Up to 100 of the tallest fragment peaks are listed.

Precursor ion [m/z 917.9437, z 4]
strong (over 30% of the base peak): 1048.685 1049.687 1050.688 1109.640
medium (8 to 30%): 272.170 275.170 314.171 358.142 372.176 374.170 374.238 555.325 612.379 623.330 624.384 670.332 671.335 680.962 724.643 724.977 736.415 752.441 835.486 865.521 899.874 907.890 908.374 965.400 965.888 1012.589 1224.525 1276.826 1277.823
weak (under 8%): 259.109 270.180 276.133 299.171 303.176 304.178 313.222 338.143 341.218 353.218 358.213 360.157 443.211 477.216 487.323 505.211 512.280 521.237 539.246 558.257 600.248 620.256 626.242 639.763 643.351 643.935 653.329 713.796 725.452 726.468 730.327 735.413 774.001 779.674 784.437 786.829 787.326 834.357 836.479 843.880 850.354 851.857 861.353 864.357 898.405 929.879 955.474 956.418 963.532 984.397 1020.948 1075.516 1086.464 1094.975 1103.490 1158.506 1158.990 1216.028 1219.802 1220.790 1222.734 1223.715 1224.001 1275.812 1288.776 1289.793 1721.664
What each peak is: 275.17 (y3 +GAK), 374.24 (y4 +V), 487.32 (y5 +L), 624.38 (y6 +H), 752.44 (y7 +Q), 865.52 (y8 +L), 1012.59 (y9 +F), 1109.64 (y10 +P), 555.33 (y10^2+), 1222.73 (y11 +L), 358.14 (b3 +MPE), 505.21 (b4 +F), 1721.66 (b14), 861.35 (b14^2+), 929.88 (b15^2+ +H), 620.26 (b15^3+), 965.40 (b16^2+ +A), 643.94 (b16^3+), 1086.46 (b18^2+ +IE), 724.64 (b18^3+), 304.18 (y6-17^2+), 735.41 (y7-17), 850.35 (b7-18), 477.22 (a4), 270.18 (int LVG), 314.17 (int AIE), 338.14 (int AEH), 341.22 (int LVGA), 358.21 (int LPF), 374.17 (int PEF), 521.24 (int PEFF), 623.33 (int PFLQH), 736.42 (int PFLQHL), 724.98 (b18^3+ iso1)
Shortlist:
  MPEFFSEDLC[Carbamidomethyl]HQAEHAIEFQLPFLQHLVGAK	very strong
Mods: carbamidomethylation on C10; Elemental formula: C168H246N42O47S2; Precursor mass error: -3.7 ppm; Matched intensity: 36%; Bond coverage: 15 of 30; Source protein: AmmeMemoRadiSam system protein B (NITMOv2_3296, A0A0K2GFQ7)

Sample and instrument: Species: Nitrospira moscoviensis. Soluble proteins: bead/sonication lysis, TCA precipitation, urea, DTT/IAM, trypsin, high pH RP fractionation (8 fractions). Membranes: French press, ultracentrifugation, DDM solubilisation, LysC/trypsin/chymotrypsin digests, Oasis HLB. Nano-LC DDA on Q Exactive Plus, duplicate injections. Cleavage enzyme: trypsin.